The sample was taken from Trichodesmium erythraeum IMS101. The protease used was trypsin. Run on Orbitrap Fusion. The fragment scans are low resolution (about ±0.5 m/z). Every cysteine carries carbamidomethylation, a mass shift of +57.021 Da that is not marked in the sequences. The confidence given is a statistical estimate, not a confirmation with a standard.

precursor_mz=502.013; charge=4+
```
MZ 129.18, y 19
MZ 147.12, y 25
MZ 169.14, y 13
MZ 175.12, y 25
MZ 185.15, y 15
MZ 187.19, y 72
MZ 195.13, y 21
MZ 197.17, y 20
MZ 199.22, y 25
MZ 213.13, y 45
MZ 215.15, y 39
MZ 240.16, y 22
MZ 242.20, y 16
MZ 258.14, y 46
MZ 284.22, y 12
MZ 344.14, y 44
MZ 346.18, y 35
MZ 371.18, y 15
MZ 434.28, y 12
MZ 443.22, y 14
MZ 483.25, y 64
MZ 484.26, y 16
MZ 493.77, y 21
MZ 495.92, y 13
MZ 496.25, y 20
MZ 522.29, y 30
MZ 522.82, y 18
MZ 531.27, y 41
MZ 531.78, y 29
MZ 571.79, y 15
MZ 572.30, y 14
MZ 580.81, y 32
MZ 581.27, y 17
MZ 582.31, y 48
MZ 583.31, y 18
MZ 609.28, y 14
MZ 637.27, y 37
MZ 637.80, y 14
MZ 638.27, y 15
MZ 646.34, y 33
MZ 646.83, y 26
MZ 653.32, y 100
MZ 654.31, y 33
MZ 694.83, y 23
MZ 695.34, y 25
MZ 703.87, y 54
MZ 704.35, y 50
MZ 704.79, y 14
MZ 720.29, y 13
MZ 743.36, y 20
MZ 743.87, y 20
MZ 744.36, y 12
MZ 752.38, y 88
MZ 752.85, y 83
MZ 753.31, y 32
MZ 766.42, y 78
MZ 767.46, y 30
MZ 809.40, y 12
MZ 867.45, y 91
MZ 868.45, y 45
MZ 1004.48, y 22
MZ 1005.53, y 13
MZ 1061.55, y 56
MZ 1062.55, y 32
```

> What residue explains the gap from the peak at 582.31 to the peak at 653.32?
The residue matching the gap of 71.01 is alanine (A), residue mass 71.04.

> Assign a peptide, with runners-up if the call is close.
{"SSTIIPDMVGHTIAVHNGR": 0.99}

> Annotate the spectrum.
y6 (653.32), y8 (867.45), y14^2 (752.38), y7 (766.42), y4 (483.25), y10 (1061.55), y13^2 (703.87), y5 (582.31), b3-18 (258.14), y8 M+1 (868.45), y10^2 (531.27), y3 (346.18), y6 M+1 (654.31), y12^2 (646.34), y11^2 (580.81), y10 M+1 (1062.55), y7 M+1 (767.46), a2 (147.12), y1 (175.12), y13-18^2 (694.83), y9 (1004.48), y9-18^2 (493.77), y14-18^2 (743.36), y5 M+1 (583.31), y4^2 (242.20), b4-18 (371.18), y9 M+1 (1005.53), y8^2 (434.28), y15^2 (809.40)

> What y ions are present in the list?
y1, y3, y4, y5, y6, y7, y8, y9, y10, y11, y12, y13, y14 and y15.

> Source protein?
Small ribosomal subunit protein uS19 (rpsS, Q110B1), residues 37 to 55.

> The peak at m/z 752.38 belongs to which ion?
m/z 752.38 is identified as y14^2, representing the last 14 residues (PDMVGHTIAVHNGR), charge 2+.

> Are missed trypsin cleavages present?
None present.